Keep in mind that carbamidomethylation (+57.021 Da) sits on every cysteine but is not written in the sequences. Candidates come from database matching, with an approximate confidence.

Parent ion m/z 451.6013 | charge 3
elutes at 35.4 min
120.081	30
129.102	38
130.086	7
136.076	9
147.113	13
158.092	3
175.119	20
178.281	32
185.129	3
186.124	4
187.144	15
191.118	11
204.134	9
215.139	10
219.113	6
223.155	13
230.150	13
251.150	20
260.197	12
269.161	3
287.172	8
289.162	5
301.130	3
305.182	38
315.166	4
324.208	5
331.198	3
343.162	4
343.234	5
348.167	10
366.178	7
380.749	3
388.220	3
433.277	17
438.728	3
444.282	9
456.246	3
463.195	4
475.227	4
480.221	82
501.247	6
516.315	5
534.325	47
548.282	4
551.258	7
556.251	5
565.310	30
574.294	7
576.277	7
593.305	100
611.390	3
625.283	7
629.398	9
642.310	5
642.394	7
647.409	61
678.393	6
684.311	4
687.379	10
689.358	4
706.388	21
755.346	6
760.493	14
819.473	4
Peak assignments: 147.11 y1, 204.13 y2, 305.18 y3, 433.28 y4, 534.33 y5, 647.41 y6, 324.21 y6^2+, 760.49 y7, 380.75 y7^2+, 251.15 b2, 366.18 b3, 480.22 b4, 593.31 b5, 706.39 b6, 819.47 b7, 129.10 y1-H2O, 130.09 y1-NH3, 186.12 y2-H2O, 287.17 y3-H2O, 516.32 y5-H2O, 629.40 y6-H2O, 348.17 b3-H2O, 463.20 b4-NH3, 576.28 b5-NH3, 689.36 b6-NH3, 223.16 a2, 565.31 a5, 678.39 a6, 187.14 int. LT-CO, 215.14 int. LT, 230.15 int. TK, 331.20 int. TKT, 343.16 int. LDN, 343.23 int. LTK, 388.22 int. TKTG, 444.28 int. LTKT, 456.25 int. LDNL
Call: HLDNLLLTKTGK
P(correct): 99%
Chemical formula: C60H105N17O18
Error: -0.2 ppm
Explained intensity: 75%
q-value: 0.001
Measured neutral mass: 1351.782 Da

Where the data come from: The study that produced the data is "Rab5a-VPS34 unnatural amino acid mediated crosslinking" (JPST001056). In terms of species, the sample is from Homo sapiens. Recorded for this sample: material: SDS-PAGE gel band of crosslinked product (~126 kDa); treatment: crosslinking with Rab5a(Q79L)-GTP carrying BrCO6K at position 84; crosslinking partner: VPS34 alone. Protein cleavage by trypsin. Spectra from Orbitrap Fusion Lumos.